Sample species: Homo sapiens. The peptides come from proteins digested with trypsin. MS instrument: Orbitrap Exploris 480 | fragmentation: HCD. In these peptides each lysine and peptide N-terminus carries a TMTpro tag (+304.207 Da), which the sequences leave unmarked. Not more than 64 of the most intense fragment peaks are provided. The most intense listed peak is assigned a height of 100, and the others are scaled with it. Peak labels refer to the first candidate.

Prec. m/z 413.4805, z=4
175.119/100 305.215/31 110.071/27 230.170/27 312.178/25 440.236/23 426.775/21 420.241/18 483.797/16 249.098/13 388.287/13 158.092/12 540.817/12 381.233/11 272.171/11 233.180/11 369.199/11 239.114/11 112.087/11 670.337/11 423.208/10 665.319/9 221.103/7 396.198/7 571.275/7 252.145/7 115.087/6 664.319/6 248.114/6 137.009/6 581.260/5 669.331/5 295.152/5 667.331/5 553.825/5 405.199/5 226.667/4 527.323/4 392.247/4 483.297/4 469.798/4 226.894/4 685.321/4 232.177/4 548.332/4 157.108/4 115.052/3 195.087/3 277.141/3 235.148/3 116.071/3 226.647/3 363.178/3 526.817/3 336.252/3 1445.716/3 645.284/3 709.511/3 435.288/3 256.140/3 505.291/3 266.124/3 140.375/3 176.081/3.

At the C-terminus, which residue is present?
Residue: arginine (R).

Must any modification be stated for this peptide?
None.

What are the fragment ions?
175.119 [y1 +R], 312.178 [y2 +H], 440.236 [y3 +Q], 571.275 [y4 +M], 685.321 [y5 +N], 420.241 [b1 +D], 426.775 [b2++ +K], 483.797 [b3++ +N], 540.817 [b4++ +N], 157.108 [y1-H2O], 158.092 [y1-NH3], 295.152 [y2-NH3], 423.208 [y3-NH3], 392.247 [a1], 266.124 [internal-QH], 110.071 [Imm-H], 112.087 [Imm-R-NH3], 305.215 [cleaved tag]

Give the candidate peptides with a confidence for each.
DKNNMQHR, probability 0.99

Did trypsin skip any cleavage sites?
n = 1; after K2.

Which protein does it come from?
Heterogeneous nuclear ribonucleoprotein H3 (HNRNPH3, P31942), residues 254 to 261.

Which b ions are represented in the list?
b1, b2, b3 and b4.